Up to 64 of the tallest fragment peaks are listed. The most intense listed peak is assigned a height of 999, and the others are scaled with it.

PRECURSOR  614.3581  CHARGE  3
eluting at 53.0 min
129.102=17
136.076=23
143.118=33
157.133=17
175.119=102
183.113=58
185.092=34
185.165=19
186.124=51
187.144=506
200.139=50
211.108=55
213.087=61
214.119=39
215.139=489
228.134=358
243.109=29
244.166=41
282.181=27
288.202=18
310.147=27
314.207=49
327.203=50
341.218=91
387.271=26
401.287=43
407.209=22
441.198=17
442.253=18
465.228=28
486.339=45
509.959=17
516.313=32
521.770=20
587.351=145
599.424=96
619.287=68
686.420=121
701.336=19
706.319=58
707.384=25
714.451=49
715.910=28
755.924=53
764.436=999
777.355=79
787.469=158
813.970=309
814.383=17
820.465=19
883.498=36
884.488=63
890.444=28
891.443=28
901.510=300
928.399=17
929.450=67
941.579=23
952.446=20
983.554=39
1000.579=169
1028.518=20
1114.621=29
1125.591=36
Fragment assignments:
175.12,y1
187.14,a2
200.14,internal NI-CO
215.14,b2
228.13,internal NI
314.21,b3
387.27,y3
486.34,y4
509.96,y13+++
599.42,y5
701.34,internal PGRFEN
714.45,y6
715.91,y12++
755.92,y13-NH3++
764.44,y13++
813.97,y14++
941.58,y8
Rank 1: TLVPGRFENIDLVLVR
Probability: 0.99
PTMs: none
Formula: C84H141N23O23
Theoretical neutral mass: 1840.0571 Da
Matched intensity: 57%
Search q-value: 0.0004
Taxon: Cupriavidus necator

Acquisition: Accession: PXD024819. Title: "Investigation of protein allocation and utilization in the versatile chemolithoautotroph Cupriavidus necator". The biological material was derived from Cupriavidus necator H16. Conditions of this sample: strain: H16 (DSM 428); genome: GCA_000009285.2; material: whole cells; setting: chemostat steady state; medium: minimal medium, ammonium limitation (fructose carbon source); dilution rate: 0.20 per hour. Peptides were produced with trypsin as the protease. The measurements used Q Exactive HF as the mass spectrometer and HCD for fragmentation.